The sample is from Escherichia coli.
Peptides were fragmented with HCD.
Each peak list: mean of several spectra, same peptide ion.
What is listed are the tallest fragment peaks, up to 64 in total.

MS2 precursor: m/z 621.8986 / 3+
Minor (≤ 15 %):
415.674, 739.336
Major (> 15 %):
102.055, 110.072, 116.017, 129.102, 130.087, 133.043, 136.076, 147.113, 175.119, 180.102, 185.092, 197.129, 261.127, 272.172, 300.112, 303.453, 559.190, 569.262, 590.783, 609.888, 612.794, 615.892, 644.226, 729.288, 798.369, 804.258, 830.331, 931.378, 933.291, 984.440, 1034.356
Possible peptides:
#1 C[+39.9949]RPSC[+57.0215]C[+57.0215]ETTC[+57.0215]C[+57.0215]HPR - confident, 99%
Modifications: cyclised carbamidomethylation on C1, carbamidomethylation on C5, carbamidomethylation on C6, carbamidomethylation on C10 and carbamidomethylation on C11; Calculated mass: 1862.6739 Da; Bonds covered: 9 of 13; Residues the ladder does not order: C1-R2, P3-C5, C11-H12
Fragment matches: {"imm E": 102.06, "imm H": 110.07, "a1": 116.02, "imm C(cam)": 133.04, "y1": 175.12, "internal-PS": 185.09, "y2": 272.17, "b2": 300.11, "y6 2+": 415.67, "b9-H2O 2+": 559.19, "y4": 569.26, "prec-H2O 3+": 615.89, "b5": 644.23, "y5": 729.29, "b6": 804.26, "y6": 830.33, "y7": 931.38, "b7": 933.29, "b8": 1034.36}